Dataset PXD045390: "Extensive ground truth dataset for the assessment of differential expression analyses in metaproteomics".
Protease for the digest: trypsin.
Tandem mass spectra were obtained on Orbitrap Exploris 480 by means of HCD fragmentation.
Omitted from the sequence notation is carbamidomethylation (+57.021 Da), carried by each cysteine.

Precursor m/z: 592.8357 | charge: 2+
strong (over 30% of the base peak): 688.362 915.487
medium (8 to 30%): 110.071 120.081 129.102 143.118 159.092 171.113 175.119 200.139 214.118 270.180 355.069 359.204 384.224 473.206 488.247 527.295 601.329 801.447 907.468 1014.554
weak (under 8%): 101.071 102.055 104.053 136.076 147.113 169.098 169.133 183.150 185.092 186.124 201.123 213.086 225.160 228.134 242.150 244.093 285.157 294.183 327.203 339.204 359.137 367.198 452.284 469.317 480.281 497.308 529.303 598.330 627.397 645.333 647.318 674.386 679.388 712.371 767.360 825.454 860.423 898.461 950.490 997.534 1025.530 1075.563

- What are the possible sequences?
  GIVNISIEPSR 99%

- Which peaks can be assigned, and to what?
  y1+ 175.119
y3+ 359.204
y4+ 488.247
y5+ 601.329
y6+ 688.362
y7+ 801.447
y8+ 915.487
y9+ 1014.554
b2+ 171.113
b3+ 270.180
b4+ 384.224
b5+ 497.308
y8-NH3+ 898.461
y9-NH3+ 997.534
b4-NH3+ 367.198
b5-NH3+ 480.281
a2+ 143.118
PS internal 185.092
VN-CO internal 186.124
NI-CO internal 200.139
IS internal 201.123
VN internal 214.118
NI internal 228.134
IVN internal 327.203
E immonium 102.055

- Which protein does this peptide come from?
  Transcriptional regulator and PTS-dependent dihydroxyacetone kinase, fusion protein (RL1751, Q1MIG4, Rhizobium johnstonii), residues 73 to 83 (not unique: other genes encoding it, 1).

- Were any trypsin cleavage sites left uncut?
  Missed sites: 0.